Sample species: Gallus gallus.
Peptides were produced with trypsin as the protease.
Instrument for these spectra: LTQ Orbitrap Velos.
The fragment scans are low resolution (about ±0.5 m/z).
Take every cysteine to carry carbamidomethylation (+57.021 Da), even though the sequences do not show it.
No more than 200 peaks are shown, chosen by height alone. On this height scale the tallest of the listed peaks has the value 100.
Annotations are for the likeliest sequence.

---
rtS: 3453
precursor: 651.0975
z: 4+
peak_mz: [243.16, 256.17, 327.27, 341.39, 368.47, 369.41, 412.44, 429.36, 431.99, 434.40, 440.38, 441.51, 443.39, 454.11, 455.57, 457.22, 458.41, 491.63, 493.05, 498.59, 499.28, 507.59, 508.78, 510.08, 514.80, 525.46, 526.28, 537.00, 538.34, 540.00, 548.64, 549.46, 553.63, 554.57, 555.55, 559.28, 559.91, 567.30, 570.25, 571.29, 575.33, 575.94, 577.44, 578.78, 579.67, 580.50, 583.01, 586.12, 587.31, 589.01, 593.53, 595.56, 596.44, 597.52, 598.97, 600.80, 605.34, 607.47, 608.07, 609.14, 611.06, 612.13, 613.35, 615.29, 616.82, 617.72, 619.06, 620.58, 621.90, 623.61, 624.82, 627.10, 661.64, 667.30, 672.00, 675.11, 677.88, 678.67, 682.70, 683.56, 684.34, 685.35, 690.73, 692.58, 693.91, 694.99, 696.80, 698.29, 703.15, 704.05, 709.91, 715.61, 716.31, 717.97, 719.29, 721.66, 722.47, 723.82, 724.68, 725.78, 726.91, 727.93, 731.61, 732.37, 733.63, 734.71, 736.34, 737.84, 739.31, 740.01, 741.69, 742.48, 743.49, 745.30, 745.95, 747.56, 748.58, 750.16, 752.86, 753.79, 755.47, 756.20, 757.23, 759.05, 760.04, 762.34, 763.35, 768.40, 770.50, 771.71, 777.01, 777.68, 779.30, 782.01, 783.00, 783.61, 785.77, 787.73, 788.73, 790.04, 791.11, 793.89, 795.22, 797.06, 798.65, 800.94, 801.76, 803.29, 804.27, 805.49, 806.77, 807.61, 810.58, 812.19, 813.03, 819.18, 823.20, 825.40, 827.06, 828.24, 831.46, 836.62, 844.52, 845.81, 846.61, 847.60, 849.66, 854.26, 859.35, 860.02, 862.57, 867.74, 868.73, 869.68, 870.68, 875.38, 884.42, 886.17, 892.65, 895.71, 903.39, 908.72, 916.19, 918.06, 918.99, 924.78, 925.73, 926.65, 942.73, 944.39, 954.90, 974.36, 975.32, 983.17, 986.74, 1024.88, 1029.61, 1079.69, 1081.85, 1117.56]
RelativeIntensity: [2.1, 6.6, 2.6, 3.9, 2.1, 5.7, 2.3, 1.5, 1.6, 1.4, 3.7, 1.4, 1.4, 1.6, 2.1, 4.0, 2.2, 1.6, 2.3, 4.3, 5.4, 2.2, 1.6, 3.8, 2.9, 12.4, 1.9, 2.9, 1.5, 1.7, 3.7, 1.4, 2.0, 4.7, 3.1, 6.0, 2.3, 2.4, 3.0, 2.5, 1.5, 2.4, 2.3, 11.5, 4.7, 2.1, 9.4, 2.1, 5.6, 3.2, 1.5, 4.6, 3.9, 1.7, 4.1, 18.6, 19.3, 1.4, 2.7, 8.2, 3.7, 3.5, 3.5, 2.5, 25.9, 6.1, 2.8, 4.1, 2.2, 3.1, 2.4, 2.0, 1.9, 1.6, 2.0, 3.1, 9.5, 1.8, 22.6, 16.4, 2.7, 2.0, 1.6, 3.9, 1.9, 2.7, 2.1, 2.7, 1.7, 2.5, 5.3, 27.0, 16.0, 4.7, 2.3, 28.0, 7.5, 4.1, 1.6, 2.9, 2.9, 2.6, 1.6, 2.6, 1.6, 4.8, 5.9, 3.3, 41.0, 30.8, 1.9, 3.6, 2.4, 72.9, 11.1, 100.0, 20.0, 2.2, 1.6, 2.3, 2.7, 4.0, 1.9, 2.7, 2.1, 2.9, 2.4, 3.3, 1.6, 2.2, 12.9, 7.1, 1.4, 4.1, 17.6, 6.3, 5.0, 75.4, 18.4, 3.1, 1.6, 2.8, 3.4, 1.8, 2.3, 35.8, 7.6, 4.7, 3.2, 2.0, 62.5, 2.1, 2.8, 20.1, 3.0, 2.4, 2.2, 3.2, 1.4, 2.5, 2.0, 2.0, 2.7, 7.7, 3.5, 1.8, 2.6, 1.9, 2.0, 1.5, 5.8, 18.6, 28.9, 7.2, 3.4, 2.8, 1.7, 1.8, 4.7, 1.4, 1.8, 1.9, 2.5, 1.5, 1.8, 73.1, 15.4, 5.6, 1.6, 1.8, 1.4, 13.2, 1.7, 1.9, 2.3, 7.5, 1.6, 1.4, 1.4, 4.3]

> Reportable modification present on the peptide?
Yes, report oxidation on M18.

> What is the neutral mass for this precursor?
2600.361 Da [(m/z − 1.00728) × 4].

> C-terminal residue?
Arginine, i.e. R.

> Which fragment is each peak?
mz,ion
609.14,y11(2+)
682.70,y12(2+)
739.31,y13(2+)
787.73,y14(2+)
525.46,y14(3+)
867.74,y15(2+)
578.78,y15(3+)
924.78,y16(2+)
616.82,y16(3+)
974.36,y17(2+)
721.66,y19(3+)
745.30,y20(3+)
783.00,y21(3+)
806.77,y22(3+)
256.17,b3
440.38,b5
868.73,b9
441.51,b5 isotope
869.68,b9 isotope

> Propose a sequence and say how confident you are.
AIAIANTVNCPLFVVHVM[Oxidation]SKSSAR [very strong, 99%]

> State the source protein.
Dihydropyrimidinase (DPYS, A0A8V0YK52), residues 278 to 301.

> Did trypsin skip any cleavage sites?
1 in total, after K20.

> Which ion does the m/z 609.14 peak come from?
That peak, m/z 609.14, is y11(2+): the last 11 residues (VVHVMSKSSAR), charge 2+.